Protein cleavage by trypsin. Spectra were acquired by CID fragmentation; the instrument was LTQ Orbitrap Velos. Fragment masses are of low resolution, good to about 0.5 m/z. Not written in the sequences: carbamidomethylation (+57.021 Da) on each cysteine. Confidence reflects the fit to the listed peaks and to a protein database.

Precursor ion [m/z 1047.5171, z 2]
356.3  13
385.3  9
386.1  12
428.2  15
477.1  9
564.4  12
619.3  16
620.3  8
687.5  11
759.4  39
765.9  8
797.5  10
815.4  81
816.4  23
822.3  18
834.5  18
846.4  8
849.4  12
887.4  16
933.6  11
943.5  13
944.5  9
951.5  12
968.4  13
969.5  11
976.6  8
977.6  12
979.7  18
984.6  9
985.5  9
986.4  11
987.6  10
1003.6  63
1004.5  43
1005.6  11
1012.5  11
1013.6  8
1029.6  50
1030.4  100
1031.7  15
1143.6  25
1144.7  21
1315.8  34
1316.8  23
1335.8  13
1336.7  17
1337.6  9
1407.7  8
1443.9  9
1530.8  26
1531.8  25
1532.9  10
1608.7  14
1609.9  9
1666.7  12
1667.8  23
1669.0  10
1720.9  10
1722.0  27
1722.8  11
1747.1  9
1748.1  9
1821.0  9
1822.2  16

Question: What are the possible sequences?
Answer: SAYEISQGDLSKPVAAEGGSK
Conf.: secure

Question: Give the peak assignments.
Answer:
y5+: 477.1
y7+: 619.3
y9+: 815.4
y10+: 943.5
y11+: 1030.4
y12+: 1143.6
y14+: 1315.8
y15+: 1443.9
y16+: 1530.8
y16++: 765.9
y17++: 822.3
y18++: 887.4
y19++: 968.4
b5+: 564.4
b9+: 951.5
y9-H2O+: 797.5
y11-H2O+: 1012.5
y7+ 13C: 620.3
y9+ 13C: 816.4
y10+ 13C: 944.5
y12+ 13C: 1144.7
y14+ 13C: 1316.8
y16+ 13C: 1531.8

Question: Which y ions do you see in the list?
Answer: y5, y7, y9, y10, y11, y12, y14, y15, y16, y17, y18 and y19.

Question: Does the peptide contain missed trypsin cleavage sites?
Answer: No missed cleavages.

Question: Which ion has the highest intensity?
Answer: mz=1030.4; ion=y11+; description=the last 11 residues (SKPVAAEGGSK), charge 1+

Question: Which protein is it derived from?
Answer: Methyl-accepting chemotaxis protein DifA (difA, Q1CXR0), residues 63 to 83.